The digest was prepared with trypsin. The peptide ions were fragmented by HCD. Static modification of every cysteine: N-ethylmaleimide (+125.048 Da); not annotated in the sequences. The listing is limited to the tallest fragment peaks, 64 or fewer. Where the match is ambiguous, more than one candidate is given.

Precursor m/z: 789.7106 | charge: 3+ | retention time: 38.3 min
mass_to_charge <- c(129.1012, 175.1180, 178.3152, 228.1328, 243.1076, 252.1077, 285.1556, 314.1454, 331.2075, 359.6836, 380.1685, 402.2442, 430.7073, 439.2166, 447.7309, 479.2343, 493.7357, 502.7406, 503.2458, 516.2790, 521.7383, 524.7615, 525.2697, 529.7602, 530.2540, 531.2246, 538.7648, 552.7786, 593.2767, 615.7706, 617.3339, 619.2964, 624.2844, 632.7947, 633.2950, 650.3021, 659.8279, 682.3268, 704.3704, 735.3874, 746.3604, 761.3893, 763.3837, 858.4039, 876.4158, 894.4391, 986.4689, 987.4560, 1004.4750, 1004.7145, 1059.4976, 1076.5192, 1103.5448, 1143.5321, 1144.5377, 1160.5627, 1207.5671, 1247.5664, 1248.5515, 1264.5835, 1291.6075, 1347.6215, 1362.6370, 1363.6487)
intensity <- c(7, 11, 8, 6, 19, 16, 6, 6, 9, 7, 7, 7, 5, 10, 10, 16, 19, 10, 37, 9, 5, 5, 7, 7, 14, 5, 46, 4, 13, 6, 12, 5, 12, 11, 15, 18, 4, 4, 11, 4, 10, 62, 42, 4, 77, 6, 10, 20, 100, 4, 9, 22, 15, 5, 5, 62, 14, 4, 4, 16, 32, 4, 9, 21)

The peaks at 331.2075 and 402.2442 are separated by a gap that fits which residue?
Measured gap 71.0367 versus residue mass 71.0371: a match to alanine (A).

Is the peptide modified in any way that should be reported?
No, none to report.

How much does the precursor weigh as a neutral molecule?
2366.110 Da, i.e. (m/z − 1.00728) × 3.

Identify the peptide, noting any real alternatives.
NHQVNGINQAMGVQDGSTNAGVR
ID confidence: near certain
Next best: none close

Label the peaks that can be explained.
175.1180 y1, 228.1328 internal-QV, 243.1076 internal-NQ, 252.1077 b2, 285.1556 internal-NGI, 314.1454 internal-NQA, 331.2075 y3, 380.1685 b3, 402.2442 y4, 430.7073 b8-17^2, 439.2166 b8^2, 479.2343 b4, 493.7357 y10-18^2, 502.7406 y10^2, 503.2458 b9^2, 529.7602 b10-18^2, 530.2540 b10-17^2, 538.7648 b10^2, 593.2767 b5, 617.3339 y6, 624.2844 b12-17^2, 632.7947 b12^2, 633.2950 b12^2 iso1, 650.3021 b6, 682.3268 b13^2, 704.3704 y7, 735.3874 a7, 746.3604 b14^2, 761.3893 y8, 763.3837 b7, 858.4039 y9-18, 876.4158 y9, 986.4689 y10-18, 1004.4750 y10, 1059.4976 b10-17, 1076.5192 b10, 1103.5448 y11, 1143.5321 y12-17, 1144.5377 y12-17 iso1, 1160.5627 y12, 1207.5671 b11, 1247.5664 b12-17, 1264.5835 b12, 1291.6075 y13, 1362.6370 y14, 1363.6487 b13

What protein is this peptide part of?
Uncharacterized protein (FGENESH: predicted gene_11.204, A0A0K3CMB8, Rhodotorula toruloides), residues 122 to 144.

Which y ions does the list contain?
y1, y3, y4, y6, y7, y8, y9, y10, y11, y12, y13 and y14.